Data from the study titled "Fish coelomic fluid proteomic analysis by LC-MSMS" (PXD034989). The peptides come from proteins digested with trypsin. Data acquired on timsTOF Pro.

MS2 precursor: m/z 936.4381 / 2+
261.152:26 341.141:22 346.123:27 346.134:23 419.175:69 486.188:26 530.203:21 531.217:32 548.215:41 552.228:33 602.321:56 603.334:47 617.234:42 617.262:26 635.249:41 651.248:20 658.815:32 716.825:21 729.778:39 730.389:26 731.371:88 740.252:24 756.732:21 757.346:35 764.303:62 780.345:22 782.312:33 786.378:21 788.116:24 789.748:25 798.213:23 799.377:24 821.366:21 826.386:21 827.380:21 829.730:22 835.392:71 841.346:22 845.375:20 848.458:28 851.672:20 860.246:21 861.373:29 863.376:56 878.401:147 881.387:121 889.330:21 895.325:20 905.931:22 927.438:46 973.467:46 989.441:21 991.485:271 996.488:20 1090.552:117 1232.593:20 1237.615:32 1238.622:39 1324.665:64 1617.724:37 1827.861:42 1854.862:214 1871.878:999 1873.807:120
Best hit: TTSEESFVLM(ox)ENNINK, 0.99
Theoretical neutral mass: 1870.8619 Da
Precursor error: -0.1 ppm
Backbone bonds with an ion: 10 of 15
Observed mass: 1870.862 Da
Residues the ladder does not order: S3-E4, N12-I14, N15-K16
What each peak is:
y2: 261.15
y5: 602.32
y6: 731.37
y7: 878.40
y8: 991.49
y9: 1090.55
y10: 1237.62
y11: 1324.67
y14++: 835.39
b4: 419.18
b5: 548.22
b6: 635.25
b7: 782.31
b8: 881.39
y7-NH3: 861.37
y8-H2O: 973.47
y14-H2O++: 826.39
b5-H2O: 530.20
b6-H2O: 617.23
b7-H2O: 764.30
b8-H2O: 863.38
p-H2O++: 927.44
internal SEE: 346.12
y10 isotope: 1238.62